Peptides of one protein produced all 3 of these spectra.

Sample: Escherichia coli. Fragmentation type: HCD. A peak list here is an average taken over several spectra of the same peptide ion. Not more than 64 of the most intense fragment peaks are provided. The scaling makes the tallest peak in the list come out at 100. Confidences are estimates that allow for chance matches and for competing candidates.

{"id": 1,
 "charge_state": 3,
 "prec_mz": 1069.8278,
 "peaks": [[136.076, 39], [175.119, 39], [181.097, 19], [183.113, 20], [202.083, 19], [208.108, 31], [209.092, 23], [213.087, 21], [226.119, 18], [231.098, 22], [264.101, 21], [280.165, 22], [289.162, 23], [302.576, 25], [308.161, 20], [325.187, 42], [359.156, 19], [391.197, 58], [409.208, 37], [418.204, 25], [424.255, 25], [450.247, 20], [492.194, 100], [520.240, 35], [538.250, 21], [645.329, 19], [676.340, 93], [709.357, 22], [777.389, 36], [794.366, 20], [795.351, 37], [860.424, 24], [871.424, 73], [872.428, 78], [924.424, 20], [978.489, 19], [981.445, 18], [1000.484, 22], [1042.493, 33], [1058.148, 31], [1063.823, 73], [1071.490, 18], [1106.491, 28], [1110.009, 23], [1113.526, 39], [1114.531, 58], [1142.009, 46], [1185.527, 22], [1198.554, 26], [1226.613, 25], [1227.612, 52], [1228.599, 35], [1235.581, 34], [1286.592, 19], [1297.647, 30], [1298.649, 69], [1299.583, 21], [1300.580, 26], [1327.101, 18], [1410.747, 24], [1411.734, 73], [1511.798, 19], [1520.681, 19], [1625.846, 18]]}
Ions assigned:
imm. Y	136.076
y1	175.119
b2-H2O	208.108
b2-NH3	209.092
b2	226.119
b3-NH3	308.161
b3	325.187
internal TEQ	359.156
b4-NH3	409.208
y3	450.247
b5-NH3	538.250
y5	676.340
y6	777.389
b7-H2O	794.366
b7-NH3	795.351
y7-CH4SO	860.424
y7	924.424
b9-H2O	978.489
y15++	981.445
parent-H2O+++	1063.823
y8	1071.490
y17++	1106.491
y18-CH4SO++	1110.009
y18++	1142.009
y9	1185.527
y19++	1198.554
y10-CH4SO	1235.581
y10	1299.583
y10 iso1	1300.580
y21++	1327.101
b13-H2O	1520.681
Best match: QPVTEQEIASYYEQNKNNFM[Oxidation]TPEQFR
Match confidence: confident
Competing matches: none found

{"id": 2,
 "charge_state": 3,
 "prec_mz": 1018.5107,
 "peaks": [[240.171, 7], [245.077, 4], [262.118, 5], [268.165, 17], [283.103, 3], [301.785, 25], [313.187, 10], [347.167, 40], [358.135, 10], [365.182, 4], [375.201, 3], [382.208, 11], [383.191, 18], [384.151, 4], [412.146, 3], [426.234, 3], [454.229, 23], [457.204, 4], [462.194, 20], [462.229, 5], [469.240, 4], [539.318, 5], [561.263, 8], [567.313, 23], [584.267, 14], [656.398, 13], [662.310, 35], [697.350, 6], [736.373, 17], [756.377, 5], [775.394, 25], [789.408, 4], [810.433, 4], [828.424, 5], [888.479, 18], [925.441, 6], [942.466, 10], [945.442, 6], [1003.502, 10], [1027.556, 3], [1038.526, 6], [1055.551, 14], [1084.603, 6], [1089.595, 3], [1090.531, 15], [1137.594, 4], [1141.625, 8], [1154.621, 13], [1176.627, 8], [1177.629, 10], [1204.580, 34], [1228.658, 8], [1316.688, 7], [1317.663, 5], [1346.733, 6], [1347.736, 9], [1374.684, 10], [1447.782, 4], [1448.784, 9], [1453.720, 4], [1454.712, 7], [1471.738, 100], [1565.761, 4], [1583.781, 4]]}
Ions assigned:
a3	240.171
internal FN	262.118
b3	268.165
y3	347.167
internal GENG	358.135
b4-H2O	365.182
internal IFN	375.201
internal PGIN	382.208
b4	383.191
a5	426.234
b5	454.229
y4	462.194
internal PGINS	469.240
a6	539.318
y5	561.263
b6	567.313
internal PGINSD	584.267
y6	662.310
y14++	736.373
y7	775.394
b8	828.424
y8	888.479
b10-NH3	925.441
b10	942.466
y9	1003.502
a11	1027.556
b11-NH3	1038.526
b11	1055.551
y10	1090.531
b12-NH3	1137.594
b12	1154.621
y11	1204.580
y12	1317.663
y13	1374.684
y14-H2O	1453.720
y14-H2O iso1	1454.712
y14	1471.738
b17-NH3	1565.761
Best match: PVADAIFNGGLVGENGAPGINSDIITVDGDR
Match confidence: confident
Competing matches: none found

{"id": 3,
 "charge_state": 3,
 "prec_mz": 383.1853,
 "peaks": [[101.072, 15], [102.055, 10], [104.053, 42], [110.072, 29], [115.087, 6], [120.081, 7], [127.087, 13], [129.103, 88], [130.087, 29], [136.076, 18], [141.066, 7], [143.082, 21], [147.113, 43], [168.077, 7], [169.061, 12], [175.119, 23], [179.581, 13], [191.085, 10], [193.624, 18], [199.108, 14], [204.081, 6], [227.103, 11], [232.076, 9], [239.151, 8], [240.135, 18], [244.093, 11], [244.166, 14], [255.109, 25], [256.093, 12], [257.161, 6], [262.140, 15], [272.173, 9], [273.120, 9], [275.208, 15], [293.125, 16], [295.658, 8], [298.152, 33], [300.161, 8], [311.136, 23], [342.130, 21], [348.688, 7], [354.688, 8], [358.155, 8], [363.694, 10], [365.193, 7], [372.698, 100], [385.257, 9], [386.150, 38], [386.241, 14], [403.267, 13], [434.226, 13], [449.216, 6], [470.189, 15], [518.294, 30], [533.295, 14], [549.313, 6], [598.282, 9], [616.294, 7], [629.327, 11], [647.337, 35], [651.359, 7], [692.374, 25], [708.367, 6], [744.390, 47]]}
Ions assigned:
a1	101.072
imm. E	102.055
imm. M	104.053
y1-H2O	129.103
y1-NH3	130.087
y1	147.113
b2-H2O	168.077
b2-NH3	169.061
y3-NH3++	193.624
internal PE-CO	199.108
internal PE	227.103
internal DQ	244.093
b3-H2O	255.109
b3-NH3	256.093
internal QK	257.161
b3	273.120
y2	275.208
internal PED	342.130
y6-H2O++	363.694
y6++	372.698
y3-H2O	385.257
b4-H2O	386.150
y3-NH3	386.241
y3	403.267
internal PEDQ	470.189
y4	518.294
internal PEDQK	598.282
y5-H2O	629.327
y5	647.337
y6	744.390
Best match: QGSMPEDQKK
Match confidence: confident
Competing matches: none found

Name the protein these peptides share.
Periplasmic chaperone PpiD (ppiD, P0ADY1).

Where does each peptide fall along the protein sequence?
QPVTEQEIASYYEQNKNNFMTPEQFR (207-232), PVADAIFNGGLVGENGAPGINSDIITVDGDR (432-462), QGSMPEDQKK (577-586).

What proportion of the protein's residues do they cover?
A total of 67 of 623 residues (11%).